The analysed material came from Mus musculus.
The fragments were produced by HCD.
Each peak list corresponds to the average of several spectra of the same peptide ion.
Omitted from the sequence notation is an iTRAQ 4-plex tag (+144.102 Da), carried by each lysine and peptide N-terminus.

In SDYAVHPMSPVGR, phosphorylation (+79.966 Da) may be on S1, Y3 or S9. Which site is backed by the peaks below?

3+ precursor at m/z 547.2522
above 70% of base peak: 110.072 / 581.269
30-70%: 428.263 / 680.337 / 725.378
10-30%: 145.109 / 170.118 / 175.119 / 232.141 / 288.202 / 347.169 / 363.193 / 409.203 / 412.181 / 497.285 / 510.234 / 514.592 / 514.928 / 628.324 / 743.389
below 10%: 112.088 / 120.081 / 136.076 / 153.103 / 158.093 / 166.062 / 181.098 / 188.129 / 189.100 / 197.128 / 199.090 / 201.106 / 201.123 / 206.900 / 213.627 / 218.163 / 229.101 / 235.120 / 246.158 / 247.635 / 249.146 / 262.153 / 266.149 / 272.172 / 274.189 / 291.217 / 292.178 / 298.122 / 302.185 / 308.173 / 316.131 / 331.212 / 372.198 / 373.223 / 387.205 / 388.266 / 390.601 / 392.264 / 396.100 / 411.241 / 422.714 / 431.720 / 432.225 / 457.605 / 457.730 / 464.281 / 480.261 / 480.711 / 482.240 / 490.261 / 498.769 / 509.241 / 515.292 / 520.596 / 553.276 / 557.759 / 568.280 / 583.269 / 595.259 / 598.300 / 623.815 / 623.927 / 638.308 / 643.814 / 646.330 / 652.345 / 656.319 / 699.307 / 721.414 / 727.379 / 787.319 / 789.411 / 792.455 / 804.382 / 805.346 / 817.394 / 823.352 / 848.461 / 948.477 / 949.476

Localization to S9 is in line with b(3) at 510.234, b(4) at 581.269 and b(5) at 680.337; localization to Y3 is not. On the basis of b(3) at 510.234, b(4) at 581.269 and b(5) at 680.337, the site that fits is S9, not S1. The residue carrying it is S9: SDYAVHPMS[Phospho]PVGR.

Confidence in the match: confident
Explained peaks: 110.072 imm. H, 112.088 imm. R-NH3, 136.076 imm. Y, 145.109 intact tag, 158.093 y(1)-NH3, 175.119 y(1), 197.128 int(PV), 201.106 int(PM-CO), 229.101 int(PM), 232.141 b(1), 235.120 int(HP), 249.146 y(5)-H3PO4++, 308.173 int(AVH), 331.212 y(3), 347.169 b(2), 363.193 y(7)-H3PO4++, 396.100 int(PMS[Phospho]), 409.203 b(6)++, 411.241 y(4)-NH3, 412.181 y(7)++, 428.263 y(4), 431.720 y(8)-H3PO4++, 457.730 b(7)++, 480.711 y(8)++, 482.240 a(3), 497.285 y(5)-H3PO4, 510.234 b(3), 514.592 precursor-H3PO4+++, 514.928 precursor-H3PO4+++ M+1, 553.276 a(4), 557.759 b(9)-H3PO4++, 581.269 b(4), 595.259 y(5), 598.300 y(11)-H3PO4++, 628.324 y(6)-H3PO4, 652.345 a(5), 680.337 b(5), 725.378 y(7)-H3PO4, 789.411 a(6), 805.346 y(7)-H2O, 817.394 b(6), 823.352 y(7)